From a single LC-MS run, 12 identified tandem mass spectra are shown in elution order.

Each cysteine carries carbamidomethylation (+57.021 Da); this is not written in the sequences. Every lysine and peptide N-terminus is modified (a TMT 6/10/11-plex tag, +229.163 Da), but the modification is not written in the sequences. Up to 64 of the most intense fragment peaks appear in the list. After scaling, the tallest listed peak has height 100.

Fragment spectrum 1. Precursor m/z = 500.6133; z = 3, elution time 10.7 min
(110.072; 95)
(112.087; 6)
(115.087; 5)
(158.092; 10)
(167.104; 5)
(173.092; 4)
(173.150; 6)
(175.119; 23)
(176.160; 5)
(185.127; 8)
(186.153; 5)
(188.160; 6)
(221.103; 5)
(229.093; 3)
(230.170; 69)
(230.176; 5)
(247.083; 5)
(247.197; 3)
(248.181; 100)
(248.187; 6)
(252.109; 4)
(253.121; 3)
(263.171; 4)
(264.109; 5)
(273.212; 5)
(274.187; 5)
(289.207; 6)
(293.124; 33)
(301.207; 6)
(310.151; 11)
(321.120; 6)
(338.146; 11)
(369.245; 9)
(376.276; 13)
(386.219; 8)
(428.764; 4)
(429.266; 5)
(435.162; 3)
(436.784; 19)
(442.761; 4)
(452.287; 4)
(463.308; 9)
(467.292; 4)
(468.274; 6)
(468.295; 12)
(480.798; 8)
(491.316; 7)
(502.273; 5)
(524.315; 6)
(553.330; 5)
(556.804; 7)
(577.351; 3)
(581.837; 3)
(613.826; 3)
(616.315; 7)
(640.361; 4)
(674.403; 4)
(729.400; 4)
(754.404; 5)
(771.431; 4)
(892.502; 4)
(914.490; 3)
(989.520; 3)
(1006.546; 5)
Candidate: RPSSNLNNNVR [fairly high]
Share of listed intensity explained: 25%
Fragment ions: 230.170 intact tag, 175.119 y1, 158.092 y1-NH3, 386.219 b5++, 556.804 b8++, 616.315 y5, 112.087 R-NH3 immonium, 274.187 y2, 502.273 y4, 553.330 b3-NH3, 754.404 b5-NH3, 640.361 b4-NH3, 771.431 b5, 729.400 y6, 442.761 b6++, 613.826 b9++

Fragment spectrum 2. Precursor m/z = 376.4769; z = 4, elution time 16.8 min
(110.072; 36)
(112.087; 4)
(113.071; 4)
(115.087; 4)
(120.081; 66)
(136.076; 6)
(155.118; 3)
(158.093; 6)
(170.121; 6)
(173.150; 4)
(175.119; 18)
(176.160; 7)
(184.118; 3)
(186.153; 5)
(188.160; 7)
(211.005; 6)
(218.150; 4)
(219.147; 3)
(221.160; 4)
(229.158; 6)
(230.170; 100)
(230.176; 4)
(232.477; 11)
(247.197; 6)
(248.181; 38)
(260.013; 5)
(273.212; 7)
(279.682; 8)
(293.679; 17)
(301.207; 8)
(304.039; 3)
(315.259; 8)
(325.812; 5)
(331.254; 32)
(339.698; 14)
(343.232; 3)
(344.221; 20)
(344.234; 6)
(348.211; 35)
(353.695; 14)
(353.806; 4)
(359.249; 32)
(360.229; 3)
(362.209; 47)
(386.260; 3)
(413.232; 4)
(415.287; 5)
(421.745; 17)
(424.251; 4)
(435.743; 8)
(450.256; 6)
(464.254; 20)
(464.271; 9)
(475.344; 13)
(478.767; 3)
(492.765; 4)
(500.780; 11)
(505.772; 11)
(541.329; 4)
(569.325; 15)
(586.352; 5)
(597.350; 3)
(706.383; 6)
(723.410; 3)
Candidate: AREHFGTVK [high]
Share of listed intensity explained: 53%
Fragment ions: 230.170 intact tag, 120.081 F immonium, 362.209 b4++, 110.072 H immonium, 359.249 y1-NH3, 464.254 b6++, 293.679 b3++, 569.325 b3-NH3, 353.695 b4-NH3++, 475.344 y2, 505.772 b7-H2O++, 435.743 b5++, 301.207 b1, 273.212 a1, 706.383 b4-NH3, 229.158 b2++, 586.352 b3, 112.087 R-NH3 immonium, 723.410 b4

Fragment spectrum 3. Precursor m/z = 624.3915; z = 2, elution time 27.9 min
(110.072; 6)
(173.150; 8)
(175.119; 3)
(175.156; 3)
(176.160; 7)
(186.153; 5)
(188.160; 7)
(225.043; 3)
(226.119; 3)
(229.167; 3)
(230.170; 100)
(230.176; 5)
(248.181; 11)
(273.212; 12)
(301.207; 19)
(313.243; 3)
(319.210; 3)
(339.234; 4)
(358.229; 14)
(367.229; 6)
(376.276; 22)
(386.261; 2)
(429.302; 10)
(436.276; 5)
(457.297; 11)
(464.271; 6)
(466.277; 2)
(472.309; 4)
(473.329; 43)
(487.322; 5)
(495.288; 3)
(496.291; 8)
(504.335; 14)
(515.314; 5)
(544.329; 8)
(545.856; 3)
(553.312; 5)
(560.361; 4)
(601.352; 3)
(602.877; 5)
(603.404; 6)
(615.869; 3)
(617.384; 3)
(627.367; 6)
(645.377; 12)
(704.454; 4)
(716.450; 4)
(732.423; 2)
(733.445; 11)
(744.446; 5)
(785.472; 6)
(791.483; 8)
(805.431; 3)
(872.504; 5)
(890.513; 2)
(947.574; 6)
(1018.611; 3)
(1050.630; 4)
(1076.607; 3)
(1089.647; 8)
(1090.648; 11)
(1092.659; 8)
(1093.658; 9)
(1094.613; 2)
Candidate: AGVSTVQK [high]
Share of listed intensity explained: 51%
Fragment ions: 230.170 intact tag, 376.276 y1, 301.207 b1, 358.229 b2, 504.335 y2, 273.212 a1, 645.377 b5, 457.297 b3, 429.302 a3, 544.329 b4, 791.483 y5, 947.574 y7, 627.367 b5-H2O, 603.404 y3, 744.446 b6, 872.504 b7, 704.454 y4, 716.450 a6, 617.384 a5

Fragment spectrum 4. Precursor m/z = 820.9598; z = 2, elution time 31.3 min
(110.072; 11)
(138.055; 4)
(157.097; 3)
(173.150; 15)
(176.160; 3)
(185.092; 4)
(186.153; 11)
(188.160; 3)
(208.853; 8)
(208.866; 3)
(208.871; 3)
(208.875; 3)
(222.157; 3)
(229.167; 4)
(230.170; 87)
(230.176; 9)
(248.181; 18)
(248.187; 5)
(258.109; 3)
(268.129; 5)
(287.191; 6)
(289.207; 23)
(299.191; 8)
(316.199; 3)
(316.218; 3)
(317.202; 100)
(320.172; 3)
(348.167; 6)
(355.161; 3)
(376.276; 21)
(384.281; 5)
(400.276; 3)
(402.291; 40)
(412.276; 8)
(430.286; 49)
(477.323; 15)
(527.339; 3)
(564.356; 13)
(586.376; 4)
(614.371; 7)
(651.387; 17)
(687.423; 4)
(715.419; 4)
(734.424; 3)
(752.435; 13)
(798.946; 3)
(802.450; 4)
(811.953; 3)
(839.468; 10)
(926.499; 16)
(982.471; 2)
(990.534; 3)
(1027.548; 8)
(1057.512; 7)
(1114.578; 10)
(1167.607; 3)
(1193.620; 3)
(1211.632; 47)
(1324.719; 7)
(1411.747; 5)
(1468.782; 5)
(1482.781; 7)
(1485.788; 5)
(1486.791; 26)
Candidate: SLPSTSSTSSTK [high]
Share of listed intensity explained: 71%
Fragment ions: 317.202 b1, 230.170 intact tag, 430.286 b2, 1211.632 y10, 402.291 a2, 289.207 a1, 376.276 y1, 651.387 y4, 926.499 y7, 477.323 y2, 752.435 y5, 564.356 y3, 839.468 y6, 1114.578 y9, 412.276 b2-H2O, 1027.548 y8, 614.371 b4, 1324.719 y11, 687.423 a5, 185.092 int PS, 586.376 a4, 802.450 b6, 715.419 b5, 1193.620 y10-H2O, 990.534 b8, 734.424 y5-H2O, 157.097 int PS-CO, 527.339 b3, 811.953 precursor-H2O++

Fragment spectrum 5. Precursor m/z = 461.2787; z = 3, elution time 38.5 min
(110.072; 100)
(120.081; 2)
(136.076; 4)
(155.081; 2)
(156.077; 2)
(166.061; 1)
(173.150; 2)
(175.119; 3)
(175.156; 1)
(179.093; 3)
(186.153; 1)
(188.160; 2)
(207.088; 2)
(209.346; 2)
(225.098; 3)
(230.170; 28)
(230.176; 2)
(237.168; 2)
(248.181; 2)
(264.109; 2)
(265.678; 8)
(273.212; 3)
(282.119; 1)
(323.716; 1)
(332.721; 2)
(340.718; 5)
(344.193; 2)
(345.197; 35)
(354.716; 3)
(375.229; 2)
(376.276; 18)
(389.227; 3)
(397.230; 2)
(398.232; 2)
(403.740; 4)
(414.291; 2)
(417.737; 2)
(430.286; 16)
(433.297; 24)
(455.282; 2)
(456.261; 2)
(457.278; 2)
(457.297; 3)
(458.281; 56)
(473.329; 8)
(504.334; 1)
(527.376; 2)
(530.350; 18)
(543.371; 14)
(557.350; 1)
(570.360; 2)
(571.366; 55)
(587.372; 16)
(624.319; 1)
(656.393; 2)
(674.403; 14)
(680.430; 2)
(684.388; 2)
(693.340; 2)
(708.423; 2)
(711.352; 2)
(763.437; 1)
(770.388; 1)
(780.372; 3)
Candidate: DLLHSGPGK [high]
Share of listed intensity explained: 84%
Fragment ions: 110.072 H immonium, 458.281 b2, 571.366 b3, 345.197 b1, 230.170 intact tag, 433.297 y2, 376.276 y1, 530.350 y3, 430.286 a2, 587.372 y4, 674.403 y5, 543.371 a3, 265.678 y3++, 354.716 b4++, 225.098 int HS, 389.227 b5-H2O++, 398.232 b5++, 708.423 b4, 155.081 int GP, 656.393 y5-H2O, 417.737 b6-H2O++, 397.230 y6-H2O++, 207.088 int HS-H2O, 264.109 int HSG-H2O, 680.430 a4, 282.119 int HSG

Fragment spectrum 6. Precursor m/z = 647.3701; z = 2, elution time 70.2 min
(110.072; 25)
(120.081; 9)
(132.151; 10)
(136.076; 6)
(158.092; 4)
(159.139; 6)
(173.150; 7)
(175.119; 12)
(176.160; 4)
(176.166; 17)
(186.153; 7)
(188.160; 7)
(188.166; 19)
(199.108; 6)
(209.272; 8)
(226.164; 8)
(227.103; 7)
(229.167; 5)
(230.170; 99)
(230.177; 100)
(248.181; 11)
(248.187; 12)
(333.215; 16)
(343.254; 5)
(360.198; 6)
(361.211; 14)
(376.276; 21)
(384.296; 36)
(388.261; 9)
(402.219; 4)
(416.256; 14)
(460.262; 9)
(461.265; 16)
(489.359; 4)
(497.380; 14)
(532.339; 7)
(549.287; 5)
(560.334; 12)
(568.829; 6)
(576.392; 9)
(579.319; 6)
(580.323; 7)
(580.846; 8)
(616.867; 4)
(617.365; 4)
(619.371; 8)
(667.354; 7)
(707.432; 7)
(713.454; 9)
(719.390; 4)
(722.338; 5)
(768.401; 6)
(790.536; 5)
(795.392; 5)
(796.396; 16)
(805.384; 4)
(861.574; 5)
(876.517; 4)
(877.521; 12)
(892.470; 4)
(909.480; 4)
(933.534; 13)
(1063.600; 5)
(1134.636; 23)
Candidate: MPEMSIK [fairly high]
Share of listed intensity explained: 24%
Fragment ions: 230.170 intact tag, 376.276 y1, 333.215 a1, 361.211 b1, 933.534 y6, 576.392 y3, 707.432 y4, 489.359 y2, 805.384 b5

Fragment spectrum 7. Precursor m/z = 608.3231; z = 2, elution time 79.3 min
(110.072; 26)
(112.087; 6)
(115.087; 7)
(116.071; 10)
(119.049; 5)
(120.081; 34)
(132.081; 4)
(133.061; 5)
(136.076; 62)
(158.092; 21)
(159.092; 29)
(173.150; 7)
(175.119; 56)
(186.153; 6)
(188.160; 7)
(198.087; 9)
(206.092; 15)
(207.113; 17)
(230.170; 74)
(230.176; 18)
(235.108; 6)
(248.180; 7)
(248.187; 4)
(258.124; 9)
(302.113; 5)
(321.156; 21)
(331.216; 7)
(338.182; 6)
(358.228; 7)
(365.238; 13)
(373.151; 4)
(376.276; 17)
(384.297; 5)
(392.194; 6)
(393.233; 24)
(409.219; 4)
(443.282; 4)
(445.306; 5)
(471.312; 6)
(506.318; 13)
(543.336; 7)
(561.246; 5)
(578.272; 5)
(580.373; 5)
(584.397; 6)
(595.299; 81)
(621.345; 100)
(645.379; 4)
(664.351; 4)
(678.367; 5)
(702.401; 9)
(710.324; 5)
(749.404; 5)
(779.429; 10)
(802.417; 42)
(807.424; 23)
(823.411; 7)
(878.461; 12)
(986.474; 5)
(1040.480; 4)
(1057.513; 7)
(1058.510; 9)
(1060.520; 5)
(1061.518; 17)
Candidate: YLDWAYR [high]
Share of listed intensity explained: 64%
Fragment ions: 621.345 b3, 595.299 y4, 230.170 intact tag, 136.076 Y immonium, 175.119 y1, 159.092 W immonium, 393.233 b1, 807.424 b4, 321.156 y2-NH3, 158.092 y1-NH3, 207.113 int AY-CO, 365.238 a1, 506.318 b2, 878.461 b5, 779.429 a4, 258.124 int WA, 823.411 y6, 392.194 y3-NH3, 338.182 y2, 235.108 int AY, 112.087 R-NH3 immonium, 578.272 y4-NH3, 710.324 y5, 302.113 int DW, 373.151 int DWA, 409.219 y3

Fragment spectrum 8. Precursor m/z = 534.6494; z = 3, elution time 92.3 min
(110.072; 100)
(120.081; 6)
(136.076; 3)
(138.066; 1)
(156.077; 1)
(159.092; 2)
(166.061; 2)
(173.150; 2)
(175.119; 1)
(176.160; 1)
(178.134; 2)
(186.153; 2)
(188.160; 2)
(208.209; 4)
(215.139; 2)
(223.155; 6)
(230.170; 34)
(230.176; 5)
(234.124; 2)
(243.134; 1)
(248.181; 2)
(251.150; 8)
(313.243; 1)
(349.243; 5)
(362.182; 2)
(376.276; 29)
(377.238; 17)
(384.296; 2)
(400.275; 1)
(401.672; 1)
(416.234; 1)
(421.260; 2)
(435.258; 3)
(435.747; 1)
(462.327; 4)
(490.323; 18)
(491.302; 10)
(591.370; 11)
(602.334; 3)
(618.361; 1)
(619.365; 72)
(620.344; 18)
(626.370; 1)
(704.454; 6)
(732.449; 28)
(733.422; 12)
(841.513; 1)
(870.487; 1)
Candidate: FLELHLEDK [high]
Share of listed intensity explained: 90%
Fragment ions: 110.072 H immonium, 619.365 b3, 230.170 intact tag, 376.276 y1, 732.449 b4, 490.323 b2, 620.344 y3, 377.238 b1, 733.422 y4, 591.370 a3, 491.302 y2, 251.150 int LH, 120.081 F immonium, 223.155 int LH-CO, 704.454 a4, 349.243 a1, 462.327 a2, 602.334 y3-H2O, 435.258 b5++, 215.139 int LE-CO, 435.747 y5++, 243.134 int LE, 870.487 y5

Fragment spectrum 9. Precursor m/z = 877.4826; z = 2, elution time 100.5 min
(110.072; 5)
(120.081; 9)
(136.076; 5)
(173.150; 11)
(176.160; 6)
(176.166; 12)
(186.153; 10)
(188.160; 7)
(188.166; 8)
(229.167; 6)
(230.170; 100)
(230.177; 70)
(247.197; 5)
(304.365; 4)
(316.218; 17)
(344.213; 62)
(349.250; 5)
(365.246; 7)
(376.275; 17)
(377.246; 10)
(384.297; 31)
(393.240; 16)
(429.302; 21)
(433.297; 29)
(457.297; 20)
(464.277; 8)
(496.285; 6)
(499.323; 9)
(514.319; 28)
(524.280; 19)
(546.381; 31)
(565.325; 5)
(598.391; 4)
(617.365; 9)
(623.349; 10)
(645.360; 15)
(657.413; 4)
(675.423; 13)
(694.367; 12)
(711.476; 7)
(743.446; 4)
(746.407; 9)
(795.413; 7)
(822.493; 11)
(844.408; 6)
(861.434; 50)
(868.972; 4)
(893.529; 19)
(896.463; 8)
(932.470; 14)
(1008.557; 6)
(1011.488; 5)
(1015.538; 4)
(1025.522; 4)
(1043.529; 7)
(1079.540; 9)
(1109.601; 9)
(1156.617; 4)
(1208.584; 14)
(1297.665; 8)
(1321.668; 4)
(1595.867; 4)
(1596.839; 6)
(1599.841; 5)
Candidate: NLGMTDAFELGK [high]
Share of listed intensity explained: 60%
Fragment ions: 230.170 intact tag, 344.213 b1, 861.434 b6, 546.381 y3, 433.297 y2, 514.319 b3, 429.302 a2, 457.297 b2, 893.529 y6, 376.275 y1, 316.218 a1, 645.360 b4, 1208.584 b9, 932.470 b7, 675.423 y4, 822.493 y5, 617.365 a4, 120.081 F immonium, 746.407 b5, 1079.540 b8, 1109.601 y8, 1297.665 y10, 1008.557 y7, 844.408 b6-NH3, 868.972 precursor-NH3++, 1321.668 b10, 657.413 y4-H2O

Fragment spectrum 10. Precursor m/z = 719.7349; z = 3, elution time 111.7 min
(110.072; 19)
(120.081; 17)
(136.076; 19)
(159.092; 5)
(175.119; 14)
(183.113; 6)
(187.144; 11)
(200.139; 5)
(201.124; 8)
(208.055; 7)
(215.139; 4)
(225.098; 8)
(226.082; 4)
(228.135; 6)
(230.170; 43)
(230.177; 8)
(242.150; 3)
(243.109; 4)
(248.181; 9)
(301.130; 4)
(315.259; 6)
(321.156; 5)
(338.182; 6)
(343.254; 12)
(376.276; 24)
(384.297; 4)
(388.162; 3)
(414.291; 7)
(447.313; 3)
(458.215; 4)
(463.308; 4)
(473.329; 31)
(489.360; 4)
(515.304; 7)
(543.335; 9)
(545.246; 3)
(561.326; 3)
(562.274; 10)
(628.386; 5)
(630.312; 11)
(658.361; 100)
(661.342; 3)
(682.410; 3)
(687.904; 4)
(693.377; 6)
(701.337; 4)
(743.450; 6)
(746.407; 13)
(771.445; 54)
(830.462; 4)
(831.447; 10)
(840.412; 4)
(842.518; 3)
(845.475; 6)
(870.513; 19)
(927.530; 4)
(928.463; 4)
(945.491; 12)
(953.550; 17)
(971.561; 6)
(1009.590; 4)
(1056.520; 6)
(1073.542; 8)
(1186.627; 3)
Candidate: IAEDLVTLQNLGVSHYR [high]
Share of listed intensity explained: 71%
Fragment ions: 658.361 b4, 771.445 b5, 230.170 intact tag, 110.072 H immonium, 136.076 Y immonium, 870.513 b6, 953.550 b7-H2O, 175.119 y1, 945.491 y8, 343.254 b1, 187.144 int TL-CO, 831.447 y7, 562.274 y4, 543.335 b3, 201.124 int VT, 1073.542 y9, 225.098 int SH, 414.291 b2, 338.182 y2, 228.135 int NL, 743.450 a5, 183.113 int VT-H2O, 315.259 a1, 971.561 b7, 1056.520 y9-NH3, 200.139 int NL-CO, 321.156 y2-NH3, 928.463 y8-NH3, 243.109 int QN, 301.130 int HY, 458.215 y3-NH3, 215.139 int TL, 701.337 y6-NH3, 842.518 a6, 1186.627 y10, 661.342 y5, 242.150 int LQ, 388.162 int SHY, 545.246 y4-NH3

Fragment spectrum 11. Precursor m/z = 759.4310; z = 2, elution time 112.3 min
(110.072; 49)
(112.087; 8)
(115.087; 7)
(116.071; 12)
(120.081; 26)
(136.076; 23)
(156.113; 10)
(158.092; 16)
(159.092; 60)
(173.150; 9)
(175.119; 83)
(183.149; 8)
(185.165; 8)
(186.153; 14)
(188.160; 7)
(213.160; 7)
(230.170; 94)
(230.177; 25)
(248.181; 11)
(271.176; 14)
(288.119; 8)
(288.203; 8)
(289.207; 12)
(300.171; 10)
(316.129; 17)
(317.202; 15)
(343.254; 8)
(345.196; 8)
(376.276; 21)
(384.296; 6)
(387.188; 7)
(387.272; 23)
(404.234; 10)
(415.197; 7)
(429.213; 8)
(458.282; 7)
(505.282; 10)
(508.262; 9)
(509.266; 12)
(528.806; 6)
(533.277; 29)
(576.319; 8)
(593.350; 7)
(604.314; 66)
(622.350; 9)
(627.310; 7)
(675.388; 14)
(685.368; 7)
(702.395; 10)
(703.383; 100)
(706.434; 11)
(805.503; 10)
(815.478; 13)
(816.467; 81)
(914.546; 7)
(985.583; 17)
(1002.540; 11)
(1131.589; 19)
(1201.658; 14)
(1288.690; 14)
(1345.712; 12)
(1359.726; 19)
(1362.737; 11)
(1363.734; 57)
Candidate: SSEAVIWEVLR [high]
Share of listed intensity explained: 65%
Fragment ions: 703.383 b5, 230.170 intact tag, 175.119 y1, 816.467 b6, 604.314 b4, 159.092 W immonium, 533.277 b3, 387.272 y3, 1131.589 b8, 985.583 y8, 316.129 int WE, 158.092 y1-NH3, 317.202 b1, 1201.658 y10, 675.388 a5, 271.176 y2-NH3, 815.478 y6, 289.207 a1, 1002.540 b7, 702.395 y5, 505.282 a3, 300.171 int IW, 404.234 b2, 185.165 int VI-CO, 576.319 a4, 429.213 int IWE, 288.203 y2, 288.119 int SEA, 112.087 R-NH3 immonium, 415.197 int WEV, 914.546 y7, 387.188 int SEAV, 685.368 b5-H2O, 213.160 int VI

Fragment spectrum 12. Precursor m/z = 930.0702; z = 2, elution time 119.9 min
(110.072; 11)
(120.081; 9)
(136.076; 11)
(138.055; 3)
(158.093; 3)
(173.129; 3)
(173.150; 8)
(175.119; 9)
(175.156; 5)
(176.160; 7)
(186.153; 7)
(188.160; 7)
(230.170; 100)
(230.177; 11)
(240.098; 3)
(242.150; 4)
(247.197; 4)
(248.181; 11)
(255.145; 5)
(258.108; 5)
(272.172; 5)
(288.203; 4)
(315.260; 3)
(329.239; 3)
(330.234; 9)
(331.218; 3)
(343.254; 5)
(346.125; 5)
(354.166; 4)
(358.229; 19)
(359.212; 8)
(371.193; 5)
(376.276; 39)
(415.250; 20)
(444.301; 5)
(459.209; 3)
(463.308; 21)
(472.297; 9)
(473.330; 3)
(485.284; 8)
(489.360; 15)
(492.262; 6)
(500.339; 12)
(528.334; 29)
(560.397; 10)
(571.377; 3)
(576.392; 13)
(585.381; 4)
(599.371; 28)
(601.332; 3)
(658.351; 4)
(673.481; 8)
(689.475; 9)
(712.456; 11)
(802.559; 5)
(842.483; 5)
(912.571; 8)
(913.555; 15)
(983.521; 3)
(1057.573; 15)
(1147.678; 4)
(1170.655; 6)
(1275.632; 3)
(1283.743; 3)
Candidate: QGLAITDEILLSK [high]
Share of listed intensity explained: 57%
Fragment ions: 230.170 intact tag, 376.276 y1, 528.334 b3, 599.371 b4, 463.308 y2, 415.250 b2, 358.229 b1, 1057.573 b8, 576.392 y3, 500.339 a3, 712.456 b5, 689.475 y4, 330.234 a1, 1170.655 b9, 802.559 y5, 346.125 int TDE, 242.150 int GLA, 1147.678 y8, 459.209 int ITDE, 571.377 a4, 1283.743 b10

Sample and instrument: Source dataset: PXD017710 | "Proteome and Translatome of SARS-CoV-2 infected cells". The material is from Homo sapiens. Recorded for this sample: run type: fraction series; material: cells; fraction: 5. The protein sample was treated with trypsin for digestion. Spectra were acquired by HCD fragmentation; the instrument was Q Exactive HF.